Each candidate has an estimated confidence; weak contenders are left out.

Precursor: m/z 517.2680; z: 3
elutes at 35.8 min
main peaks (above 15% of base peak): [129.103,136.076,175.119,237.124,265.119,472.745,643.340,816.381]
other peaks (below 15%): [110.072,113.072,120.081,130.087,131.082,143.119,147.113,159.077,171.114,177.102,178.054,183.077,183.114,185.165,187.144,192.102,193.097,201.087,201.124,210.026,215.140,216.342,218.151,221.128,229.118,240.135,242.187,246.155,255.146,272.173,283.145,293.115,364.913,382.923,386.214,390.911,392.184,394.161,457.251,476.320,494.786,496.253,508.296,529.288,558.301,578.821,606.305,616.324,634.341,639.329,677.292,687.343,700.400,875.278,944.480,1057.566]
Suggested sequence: TYEVLKEETANPR, probability 0.99
Modifications: none
Elemental formula: C67H108N18O24
Calculated mass: 1548.7784 Da
Intensity explained: 56%
Bond coverage: 11 of 12
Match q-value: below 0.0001
Taxon: Ectocarpus siliculosus
Residues the ladder does not order: T1-Y2
Fragment annotation:
175.119 y1 +R
272.173 y2 +P
386.214 y3 +N
457.251 y4 +A
558.301 y5 +T
687.343 y6 +E
816.381 y7 +E
944.480 y8 +K
472.745 y8++
1057.566 y9 +L
529.288 y9++
578.821 y10++ +V
643.340 y11++ +E
265.119 b2 +TY
394.161 b3 +E
255.146 y2-NH3
634.341 y11-H2O++
237.124 a2
201.124 internal EV-CO
229.118 internal EV
242.187 internal LK
293.115 internal YE
392.184 internal YEV
136.076 imm(Y)

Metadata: Origin (species): Ectocarpus siliculosus. Digestion was done with trypsin. Spectra were recorded on Q Exactive HF-X using HCD fragmentation.